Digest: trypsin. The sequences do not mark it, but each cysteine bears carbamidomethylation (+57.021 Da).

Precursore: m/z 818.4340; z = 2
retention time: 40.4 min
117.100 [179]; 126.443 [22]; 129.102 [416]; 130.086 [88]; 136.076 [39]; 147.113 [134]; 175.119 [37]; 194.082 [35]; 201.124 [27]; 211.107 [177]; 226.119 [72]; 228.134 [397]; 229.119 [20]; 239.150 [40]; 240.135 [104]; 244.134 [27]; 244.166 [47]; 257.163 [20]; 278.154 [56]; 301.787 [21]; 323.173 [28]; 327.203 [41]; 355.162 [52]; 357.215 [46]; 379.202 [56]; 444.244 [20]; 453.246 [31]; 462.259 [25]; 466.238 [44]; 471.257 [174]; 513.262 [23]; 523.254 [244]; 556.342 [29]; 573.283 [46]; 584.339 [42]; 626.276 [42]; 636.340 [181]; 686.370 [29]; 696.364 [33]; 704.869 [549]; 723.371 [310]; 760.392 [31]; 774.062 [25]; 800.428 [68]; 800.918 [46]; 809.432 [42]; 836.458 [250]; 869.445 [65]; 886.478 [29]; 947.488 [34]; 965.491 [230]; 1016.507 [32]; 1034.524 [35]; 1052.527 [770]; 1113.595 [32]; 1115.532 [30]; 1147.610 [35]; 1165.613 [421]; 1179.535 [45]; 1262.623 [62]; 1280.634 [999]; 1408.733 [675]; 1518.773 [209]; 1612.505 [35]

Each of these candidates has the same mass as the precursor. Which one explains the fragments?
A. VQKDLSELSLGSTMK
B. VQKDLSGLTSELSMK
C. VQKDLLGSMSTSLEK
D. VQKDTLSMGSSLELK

A.

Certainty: 99%
Fragment matches:
- 129.102: y1-H2O
- 130.086: y1-NH3
- 147.113: y1
- 201.124: internal LS
- 211.107: b2-NH3
- 228.134: b2
- 229.119: internal DL
- 257.163: internal QK
- 278.154: y2
- 357.215: internal KDL
- 379.202: y3
- 444.244: internal KDLS
- 453.246: b4-H2O
- 466.238: y4
- 471.257: b4
- 523.254: y5
- 556.342: a5
- 584.339: b5
- 636.340: y6
- 696.364: y13-NH3++
- 704.869: y13++
- 723.371: y7
- 760.392: y14-NH3++
- 800.428: b7
- 809.432: precursor-H2O++
- 836.458: y8
- 947.488: y9-H2O
- 965.491: y9
- 1034.524: y10-H2O
- 1052.527: y10
- 1147.610: y11-H2O
- 1165.613: y11
- 1262.623: y12-H2O
- 1280.634: y12
- 1408.733: y13
- 1518.773: y14-H2O